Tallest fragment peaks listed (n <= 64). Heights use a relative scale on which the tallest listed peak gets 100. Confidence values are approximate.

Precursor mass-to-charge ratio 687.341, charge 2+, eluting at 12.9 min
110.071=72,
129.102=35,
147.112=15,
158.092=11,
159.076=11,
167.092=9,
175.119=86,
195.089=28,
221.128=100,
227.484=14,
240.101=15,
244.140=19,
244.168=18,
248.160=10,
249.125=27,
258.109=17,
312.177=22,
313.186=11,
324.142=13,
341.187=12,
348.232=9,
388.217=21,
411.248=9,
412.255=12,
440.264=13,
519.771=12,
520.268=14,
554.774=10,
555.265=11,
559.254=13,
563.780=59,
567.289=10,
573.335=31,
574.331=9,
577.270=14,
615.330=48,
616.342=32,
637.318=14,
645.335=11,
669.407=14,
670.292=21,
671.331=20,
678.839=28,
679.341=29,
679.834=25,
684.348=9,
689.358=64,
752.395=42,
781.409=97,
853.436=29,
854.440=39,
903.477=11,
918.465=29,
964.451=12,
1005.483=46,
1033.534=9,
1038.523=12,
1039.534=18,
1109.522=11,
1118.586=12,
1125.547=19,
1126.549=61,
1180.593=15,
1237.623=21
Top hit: TFSGQTHGFVHR (99%)
Mods: none | Theoretical neutral mass: 1372.6636 Da | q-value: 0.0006 | Organism: Bos taurus | Measured neutral mass: 1372.667 Da
Identified fragments:
221.128,a(2)
175.119,y(1)
110.071,immonium H
615.330,y(5)
752.395,y(6)
853.436,y(7)
679.341,precursor-NH3++ isotope
678.839,precursor-NH3++
249.125,b(2)
312.177,y(2)
1125.547,y(10)
520.268,y(9)++ isotope
1038.523,y(9)
519.771,y(9)++
158.092,y(1)-NH3
554.774,y(10)-NH3++
411.248,y(3)

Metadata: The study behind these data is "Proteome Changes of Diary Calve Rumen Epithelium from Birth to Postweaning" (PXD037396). Sample: Bos taurus. The enzyme used for digestion was trypsin. These are HCD spectra acquired on Q Exactive HF.